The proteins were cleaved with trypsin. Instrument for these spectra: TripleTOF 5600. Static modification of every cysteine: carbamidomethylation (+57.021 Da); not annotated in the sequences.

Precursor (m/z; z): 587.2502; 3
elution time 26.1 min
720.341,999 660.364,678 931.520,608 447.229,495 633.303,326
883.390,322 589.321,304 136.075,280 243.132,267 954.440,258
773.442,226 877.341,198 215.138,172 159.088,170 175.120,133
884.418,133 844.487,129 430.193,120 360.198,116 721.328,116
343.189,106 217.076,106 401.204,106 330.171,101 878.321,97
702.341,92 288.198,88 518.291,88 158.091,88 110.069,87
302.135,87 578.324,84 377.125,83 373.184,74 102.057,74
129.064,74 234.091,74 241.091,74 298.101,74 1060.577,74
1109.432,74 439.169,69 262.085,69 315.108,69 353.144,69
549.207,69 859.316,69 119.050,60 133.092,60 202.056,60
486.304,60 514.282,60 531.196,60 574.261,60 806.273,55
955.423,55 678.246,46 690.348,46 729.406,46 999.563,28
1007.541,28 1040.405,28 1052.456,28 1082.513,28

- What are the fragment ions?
  175.120 y1 +R; 360.198 y3 +QG; 447.229 y4 +S; 633.303 y5 +W; 720.341 y6 +S; 883.390 y7 +Y; 954.440 y8 +A; 1082.513 y9 +Q; 549.207 b5; 678.246 b6 +E; 877.341 b8 +QA; 1040.405 b9 +Y; 158.091 y1-NH3; 702.341 y6-H2O; 531.196 b5-H2O; 859.316 b8-H2O; 1109.432 b10-H2O; 234.091 internal-CT-CO; 262.085 internal-CT; 302.135 internal-TAE; 430.193 internal-TAEQ; 102.057 immonium E; 136.075 immonium Y

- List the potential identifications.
  SECTAEQAYSWSQGR (almost certain, 99%)